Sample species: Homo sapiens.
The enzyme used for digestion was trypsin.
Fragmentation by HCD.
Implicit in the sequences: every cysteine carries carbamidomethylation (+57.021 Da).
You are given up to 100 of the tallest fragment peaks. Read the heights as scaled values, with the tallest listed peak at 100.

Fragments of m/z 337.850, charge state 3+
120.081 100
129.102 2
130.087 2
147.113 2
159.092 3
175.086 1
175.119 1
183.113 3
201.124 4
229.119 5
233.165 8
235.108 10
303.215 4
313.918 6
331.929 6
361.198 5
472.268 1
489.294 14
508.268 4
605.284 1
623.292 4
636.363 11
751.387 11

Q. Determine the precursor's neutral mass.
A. Multiplying (m/z − 1.00728) by 3 gives a neutral mass of 1010.528 Da.

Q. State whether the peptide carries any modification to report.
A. No, there is none to report.

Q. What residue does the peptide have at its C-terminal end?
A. Lysine (K).

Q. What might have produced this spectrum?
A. FLDFWRK (0.90)

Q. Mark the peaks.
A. imm(F) = 120.081; y(1)-H2O+ = 129.102; y(1)-NH3+ = 130.087; y(1)+ = 147.113; imm(W) = 159.092; LD-CO internal = 201.124; LD internal = 229.119; a(2)+ = 233.165; y(2)+ = 303.215; y(3)-NH3+ = 472.268; y(3)+ = 489.294; DFWR internal = 605.284; y(4)+ = 636.363; y(5)+ = 751.387